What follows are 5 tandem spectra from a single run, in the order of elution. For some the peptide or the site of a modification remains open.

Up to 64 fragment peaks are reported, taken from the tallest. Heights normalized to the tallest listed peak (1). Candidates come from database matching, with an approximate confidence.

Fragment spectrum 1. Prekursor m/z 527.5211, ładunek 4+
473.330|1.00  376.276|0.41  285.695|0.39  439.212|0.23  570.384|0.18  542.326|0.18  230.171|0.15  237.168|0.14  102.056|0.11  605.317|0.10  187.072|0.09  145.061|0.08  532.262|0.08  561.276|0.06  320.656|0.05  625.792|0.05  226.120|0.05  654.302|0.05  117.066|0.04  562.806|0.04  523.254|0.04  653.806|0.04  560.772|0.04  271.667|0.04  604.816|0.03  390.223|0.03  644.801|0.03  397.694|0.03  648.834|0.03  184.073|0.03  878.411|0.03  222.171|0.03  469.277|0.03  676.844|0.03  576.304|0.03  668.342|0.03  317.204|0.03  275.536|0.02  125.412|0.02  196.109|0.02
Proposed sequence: (+229.16)-SRS(+79.97)PGTPAGEGSGSPPK(+229.16) (very high, 98%)
Peak labels:
473.330|1.00 [y2]  376.276|0.41 [y1]  285.695|0.39 [y3++]  439.212|0.23 [b6-H2O++]  570.384|0.18 [y3]  542.326|0.18 [b3-H3PO4]  230.171|0.15 [cleaved tag]  237.168|0.14 [y2++]  102.056|0.11 [imm E]  605.317|0.10 [unassigned]  187.072|0.09 [int(GE)]  145.061|0.08 [int(GS)]  532.262|0.08 [b8++]  561.276|0.06 [unassigned]  320.656|0.05 [b3++]  625.792|0.05 [unassigned]  226.120|0.05 [int(PAG)]  654.302|0.05 [b11++ iso1]  117.066|0.04 [int(GS-CO)]  562.806|0.04 [unassigned]  523.254|0.04 [unassigned]  653.806|0.04 [b11++]  560.772|0.04 [b9++]  271.667|0.04 [b3-H3PO4++]  604.816|0.03 [b11-H3PO4++]  390.223|0.03 [unassigned]  644.801|0.03 [b11-H2O++]  397.694|0.03 [b5++]  648.834|0.03 [y12-NH3++]  184.073|0.03 [unassigned]  878.411|0.03 [unassigned]  222.171|0.03 [unassigned]  469.277|0.03 [unassigned]  676.844|0.03 [b13-H3PO4++]  576.304|0.03 [b10-H3PO4++]  668.342|0.03 [unassigned]  317.204|0.03 [b1]  275.536|0.02 [unassigned]  125.412|0.02 [unassigned]  196.109|0.02 [unassigned]

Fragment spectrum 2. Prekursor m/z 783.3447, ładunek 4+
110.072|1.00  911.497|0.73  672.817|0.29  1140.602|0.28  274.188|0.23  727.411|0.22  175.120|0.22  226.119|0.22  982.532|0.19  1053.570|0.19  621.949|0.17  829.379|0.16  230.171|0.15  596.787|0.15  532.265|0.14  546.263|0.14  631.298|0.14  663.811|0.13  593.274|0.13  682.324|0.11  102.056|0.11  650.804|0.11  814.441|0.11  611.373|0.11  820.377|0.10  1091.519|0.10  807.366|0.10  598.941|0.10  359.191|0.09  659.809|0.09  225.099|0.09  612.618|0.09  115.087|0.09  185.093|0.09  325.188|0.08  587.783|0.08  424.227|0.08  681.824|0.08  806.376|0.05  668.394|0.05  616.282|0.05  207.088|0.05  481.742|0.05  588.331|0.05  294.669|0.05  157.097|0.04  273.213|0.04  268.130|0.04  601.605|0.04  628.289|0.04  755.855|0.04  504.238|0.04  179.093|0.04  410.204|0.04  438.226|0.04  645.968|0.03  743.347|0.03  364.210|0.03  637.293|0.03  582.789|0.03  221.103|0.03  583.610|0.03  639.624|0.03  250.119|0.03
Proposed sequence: (+229.16)-SRDESASETS(+79.97)TPS(+79.97)EHSAAPSPQVEVR (low, 40%); alternatively (+229.16)-SRDESASET(+79.97)STPS(+79.97)EHSAAPSPQVEVR (very low, 25%); alternatively (+229.16)-SRDESASETST(+79.97)PS(+79.97)EHSAAPSPQVEVR (very low, 15%); alternatively (+229.16)-SRDESASETS(+79.97)T(+79.97)PSEHSAAPSPQVEVR (very low, 10%)
The doubt is over which residue is modified.
Peak labels for the first candidate:
110.072|1.00 [imm H]  911.497|0.73 [y8]  672.817|0.29 [unassigned]  1140.602|0.28 [y11]  274.188|0.23 [y2]  727.411|0.22 [y6]  175.120|0.22 [y1]  226.119|0.22 [int(PQ)]  982.532|0.19 [y9]  1053.570|0.19 [y10]  621.949|0.17 [unassigned]  829.379|0.16 [unassigned]  230.171|0.15 [cleaved tag]  596.787|0.15 [b9++]  532.265|0.14 [unassigned]  546.263|0.14 [b8++]  631.298|0.14 [b10-H3PO4++]  663.811|0.13 [unassigned]  593.274|0.13 [unassigned]  682.324|0.11 [b11-H3PO4++ iso1]  102.056|0.11 [imm E]  650.804|0.11 [unassigned]  814.441|0.11 [y7]  611.373|0.11 [unassigned]  820.377|0.10 [unassigned]  1091.519|0.10 [b8]  807.366|0.10 [unassigned]  598.941|0.10 [unassigned]  359.191|0.09 [b4++]  659.809|0.09 [unassigned]  225.099|0.09 [int(HS)]  612.618|0.09 [unassigned]  115.087|0.09 [unassigned]  185.093|0.09 [int(PS)]  325.188|0.08 [int(PQV)]  587.783|0.08 [b9-H2O++]  424.227|0.08 [unassigned]  681.824|0.08 [b11-H3PO4++]  806.376|0.05 [unassigned]  668.394|0.05 [unassigned]  616.282|0.05 [unassigned]  207.088|0.05 [int(HS-H2O)]  481.742|0.05 [b7++]  588.331|0.05 [b3]  294.669|0.05 [b3++]  157.097|0.04 [int(PS-CO)]  273.213|0.04 [unassigned]  268.130|0.04 [unassigned]  601.605|0.04 [unassigned]  628.289|0.04 [unassigned]  755.855|0.04 [unassigned]  504.238|0.04 [unassigned]  179.093|0.04 [unassigned]  410.204|0.04 [int(PSPQ)]  438.226|0.04 [b6++]  645.968|0.03 [unassigned]  743.347|0.03 [unassigned]  364.210|0.03 [y6++]  637.293|0.03 [unassigned]  582.789|0.03 [unassigned]  221.103|0.03 [unassigned]  583.610|0.03 [unassigned]  639.624|0.03 [unassigned]  250.119|0.03 [unassigned]

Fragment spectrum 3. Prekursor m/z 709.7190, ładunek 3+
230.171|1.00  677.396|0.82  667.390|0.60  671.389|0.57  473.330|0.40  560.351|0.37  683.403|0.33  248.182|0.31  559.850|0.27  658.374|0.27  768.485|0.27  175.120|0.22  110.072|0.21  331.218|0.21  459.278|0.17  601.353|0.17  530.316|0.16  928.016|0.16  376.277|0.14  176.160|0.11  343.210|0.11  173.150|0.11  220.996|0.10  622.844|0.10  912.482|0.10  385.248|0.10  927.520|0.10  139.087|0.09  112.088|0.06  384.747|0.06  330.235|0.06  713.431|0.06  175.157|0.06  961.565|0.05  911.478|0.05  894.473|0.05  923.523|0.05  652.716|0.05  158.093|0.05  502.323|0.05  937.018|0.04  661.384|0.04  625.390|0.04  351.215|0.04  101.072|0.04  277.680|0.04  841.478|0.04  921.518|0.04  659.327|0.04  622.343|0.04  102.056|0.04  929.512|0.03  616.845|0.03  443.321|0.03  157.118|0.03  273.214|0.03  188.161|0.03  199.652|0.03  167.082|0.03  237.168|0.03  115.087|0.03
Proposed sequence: (+229.16)-TQAAGPSS(+79.97)PPRPPTPK(+229.16) (moderate, 75%); alternatively (+229.16)-TQAAGPS(+79.97)SPPRPPTPK(+229.16) (very low, 20%)
The doubt is over which residue is modified.
Peak labels for the first candidate:
230.171|1.00 [cleaved tag]  677.396|0.82 [unassigned]  667.390|0.60 [unassigned]  671.389|0.57 [unassigned]  473.330|0.40 [y2]  560.351|0.37 [y8++ iso1]  683.403|0.33 [unassigned]  248.182|0.31 [unassigned]  559.850|0.27 [y8++]  658.374|0.27 [b5]  768.485|0.27 [y5]  175.120|0.22 [unassigned]  110.072|0.21 [unassigned]  331.218|0.21 [b1]  459.278|0.17 [b2]  601.353|0.17 [b4]  530.316|0.16 [b3]  928.016|0.16 [unassigned]  376.277|0.14 [y1]  176.160|0.11 [unassigned]  343.210|0.11 [unassigned]  173.150|0.11 [unassigned]  220.996|0.10 [unassigned]  622.844|0.10 [unassigned]  912.482|0.10 [unassigned]  385.248|0.10 [unassigned]  927.520|0.10 [unassigned]  139.087|0.09 [unassigned]  112.088|0.06 [imm R-NH3]  384.747|0.06 [y5++]  330.235|0.06 [unassigned]  713.431|0.06 [unassigned]  175.157|0.06 [unassigned]  961.565|0.05 [unassigned]  911.478|0.05 [b8-H3PO4]  894.473|0.05 [unassigned]  923.523|0.05 [unassigned]  652.716|0.05 [unassigned]  158.093|0.05 [unassigned]  502.323|0.05 [a3]  937.018|0.04 [unassigned]  661.384|0.04 [unassigned]  625.390|0.04 [unassigned]  351.215|0.04 [int(PPR)]  101.072|0.04 [imm Q]  277.680|0.04 [unassigned]  841.478|0.04 [unassigned]  921.518|0.04 [unassigned]  659.327|0.04 [unassigned]  622.343|0.04 [unassigned]  102.056|0.04 [unassigned]  929.512|0.03 [unassigned]  616.845|0.03 [unassigned]  443.321|0.03 [unassigned]  157.118|0.03 [unassigned]  273.214|0.03 [unassigned]  188.161|0.03 [unassigned]  199.652|0.03 [unassigned]  167.082|0.03 [unassigned]  237.168|0.03 [y2++]  115.087|0.03 [unassigned]

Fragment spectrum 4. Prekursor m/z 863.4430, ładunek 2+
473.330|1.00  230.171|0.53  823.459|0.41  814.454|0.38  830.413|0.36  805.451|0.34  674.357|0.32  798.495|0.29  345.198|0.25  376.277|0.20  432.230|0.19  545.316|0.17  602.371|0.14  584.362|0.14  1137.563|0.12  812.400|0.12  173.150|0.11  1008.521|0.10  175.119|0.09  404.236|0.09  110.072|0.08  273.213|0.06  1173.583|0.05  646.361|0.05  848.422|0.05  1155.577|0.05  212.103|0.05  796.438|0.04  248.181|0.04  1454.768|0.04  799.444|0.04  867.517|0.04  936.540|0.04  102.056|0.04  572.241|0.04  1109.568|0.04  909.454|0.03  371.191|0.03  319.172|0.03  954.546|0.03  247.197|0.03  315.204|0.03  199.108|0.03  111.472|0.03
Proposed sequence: (+229.16)-DSLESS(+79.97)PVEPK(+229.16) (high, 85%); alternatively (+229.16)-DSLES(+79.97)SPVEPK(+229.16) (very low, 15%)
The doubt is over which residue is modified.
Peak labels for the first candidate:
473.330|1.00 [y2]  230.171|0.53 [cleaved tag]  823.459|0.41 [unassigned]  814.454|0.38 [parent-H3PO4++]  830.413|0.36 [b6-H3PO4]  805.451|0.34 [unassigned]  674.357|0.32 [b4]  798.495|0.29 [y5]  345.198|0.25 [b1]  376.277|0.20 [y1]  432.230|0.19 [b2]  545.316|0.17 [b3]  602.371|0.14 [y3]  584.362|0.14 [y3-H2O]  1137.563|0.12 [unassigned]  812.400|0.12 [unassigned]  173.150|0.11 [unassigned]  1008.521|0.10 [unassigned]  175.119|0.09 [unassigned]  404.236|0.09 [a2]  110.072|0.08 [unassigned]  273.213|0.06 [unassigned]  1173.583|0.05 [unassigned]  646.361|0.05 [a4]  848.422|0.05 [unassigned]  1155.577|0.05 [b9-H3PO4]  212.103|0.05 [unassigned]  796.438|0.04 [unassigned]  248.181|0.04 [unassigned]  1454.768|0.04 [unassigned]  799.444|0.04 [unassigned]  867.517|0.04 [y6-H3PO4]  936.540|0.04 [unassigned]  102.056|0.04 [imm E]  572.241|0.04 [unassigned]  1109.568|0.04 [unassigned]  909.454|0.03 [unassigned]  371.191|0.03 [unassigned]  319.172|0.03 [unassigned]  954.546|0.03 [y7-H3PO4]  247.197|0.03 [unassigned]  315.204|0.03 [unassigned]  199.108|0.03 [unassigned]  111.472|0.03 [unassigned]

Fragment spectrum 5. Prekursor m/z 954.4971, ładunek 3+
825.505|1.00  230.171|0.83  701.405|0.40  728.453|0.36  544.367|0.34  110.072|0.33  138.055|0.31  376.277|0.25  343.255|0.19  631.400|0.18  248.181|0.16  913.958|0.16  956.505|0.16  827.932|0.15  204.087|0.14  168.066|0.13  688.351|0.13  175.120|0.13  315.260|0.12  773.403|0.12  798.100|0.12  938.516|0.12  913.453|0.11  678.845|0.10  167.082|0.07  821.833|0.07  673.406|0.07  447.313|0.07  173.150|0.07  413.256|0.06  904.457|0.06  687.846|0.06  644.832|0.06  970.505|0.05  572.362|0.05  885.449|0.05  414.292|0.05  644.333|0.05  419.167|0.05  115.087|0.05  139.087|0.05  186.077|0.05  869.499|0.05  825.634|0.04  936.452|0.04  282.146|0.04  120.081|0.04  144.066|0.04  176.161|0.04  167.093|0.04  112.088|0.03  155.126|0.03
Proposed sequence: (+229.16)-LATGEPAS(+79.97)PHDSLGHSGLPPSPAK(+229.16) (very high, 98%)
Peak labels:
825.505|1.00 [y6]  230.171|0.83 [cleaved tag]  701.405|0.40 [b5]  728.453|0.36 [y5]  544.367|0.34 [y3]  110.072|0.33 [imm H]  138.055|0.31 [unassigned]  376.277|0.25 [y1]  343.255|0.19 [b1]  631.400|0.18 [y4]  248.181|0.16 [unassigned]  913.958|0.16 [b17-H3PO4++ iso1]  956.505|0.16 [unassigned]  827.932|0.15 [unassigned]  204.087|0.14 [unassigned]  168.066|0.13 [unassigned]  688.351|0.13 [unassigned]  175.120|0.13 [unassigned]  315.260|0.12 [a1]  773.403|0.12 [unassigned]  798.100|0.12 [unassigned]  938.516|0.12 [b8-H3PO4]  913.453|0.11 [b17-H3PO4++]  678.845|0.10 [unassigned]  167.082|0.07 [unassigned]  821.833|0.07 [unassigned]  673.406|0.07 [a5]  447.313|0.07 [y2]  173.150|0.07 [unassigned]  413.256|0.06 [y6++]  904.457|0.06 [unassigned]  687.846|0.06 [b12-H3PO4++]  644.832|0.06 [b11-H3PO4++ iso1]  970.505|0.05 [unassigned]  572.362|0.05 [b4]  885.449|0.05 [unassigned]  414.292|0.05 [b2]  644.333|0.05 [b11-H3PO4++]  419.167|0.05 [unassigned]  115.087|0.05 [unassigned]  139.087|0.05 [unassigned]  186.077|0.05 [unassigned]  869.499|0.05 [b7]  825.634|0.04 [unassigned]  936.452|0.04 [unassigned]  282.146|0.04 [int(PPS)]  120.081|0.04 [unassigned]  144.066|0.04 [unassigned]  176.161|0.04 [unassigned]  167.093|0.04 [unassigned]  112.088|0.03 [unassigned]  155.126|0.03 [unassigned]

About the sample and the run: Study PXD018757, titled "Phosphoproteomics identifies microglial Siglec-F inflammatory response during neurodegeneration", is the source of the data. Material from Mus musculus was analysed. The sample: method: TMT labelled, phosphopeptide enrichment, LC-MS/MS. The digest was prepared with trypsin. These are HCD spectra.